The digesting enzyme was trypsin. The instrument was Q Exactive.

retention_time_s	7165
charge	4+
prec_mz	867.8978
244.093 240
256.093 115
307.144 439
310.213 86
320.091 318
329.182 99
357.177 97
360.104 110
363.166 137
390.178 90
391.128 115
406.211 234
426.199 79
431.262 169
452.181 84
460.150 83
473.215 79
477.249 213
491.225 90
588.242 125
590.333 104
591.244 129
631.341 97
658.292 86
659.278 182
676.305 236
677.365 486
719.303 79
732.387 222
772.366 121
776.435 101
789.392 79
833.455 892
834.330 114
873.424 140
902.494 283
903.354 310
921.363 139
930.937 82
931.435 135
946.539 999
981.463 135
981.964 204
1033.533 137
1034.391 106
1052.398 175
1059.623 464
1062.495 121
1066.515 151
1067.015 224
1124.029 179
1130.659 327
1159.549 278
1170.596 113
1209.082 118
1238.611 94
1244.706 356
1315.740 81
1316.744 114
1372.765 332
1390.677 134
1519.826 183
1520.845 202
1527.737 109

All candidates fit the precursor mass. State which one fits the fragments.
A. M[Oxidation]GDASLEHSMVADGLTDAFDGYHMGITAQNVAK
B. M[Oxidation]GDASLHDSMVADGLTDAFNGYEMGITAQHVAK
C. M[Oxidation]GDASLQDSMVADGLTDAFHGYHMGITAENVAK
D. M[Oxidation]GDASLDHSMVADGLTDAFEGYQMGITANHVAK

Choice C, M[Oxidation]GDASLQDSMVADGLTDAFHGYHMGITAENVAK.

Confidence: 90%
Identified fragments: internal-GDA at 244.093 | b3-64 at 256.093 | b3 at 320.091 | internal-SLQ at 329.182 | internal-LQD at 357.177 | b4 at 391.128 | y4 at 431.262 | b5-18 at 460.150 | b6 at 591.244 | y6 at 631.341 | b7 at 719.303 | y7 at 732.387 | b8 at 834.330 | y16^2+ at 873.424 | y9 at 902.494 | b9-18 at 903.354 | b9 at 921.363 | y17^2+ at 930.937 | y17^2+ 13C at 931.435 | y18^2+ at 981.463 | y18^2+ 13C at 981.964 | y10 at 1033.533 | b10-18 at 1034.391 | b10 at 1052.398 | y20^2+ at 1066.515 | y20^2+ 13C at 1067.015 | y21^2+ at 1124.029 | y22^2+ at 1159.549 | y11 at 1170.596 | y23^2+ at 1209.082 | y13 at 1390.677 | y14 at 1527.737
Apparently also in the isolation window: SQFGANAILGVSLAVC[Carbamidomethyl]K, 2+, precursor 867.96. Ions: y2 at 307.144 | b3 at 363.166 | y3 at 406.211 | y4 at 477.249 | b5 at 491.225 | y5 at 590.333 | b7 at 676.305 | y6 at 677.365 | y7 at 776.435 | b8 at 789.392 | y8 at 833.455 | y9 at 946.539 | y10 at 1059.623 | y11 at 1130.659 | y12 at 1244.706 | y13 at 1315.740 | y14 at 1372.765 | y15 at 1519.826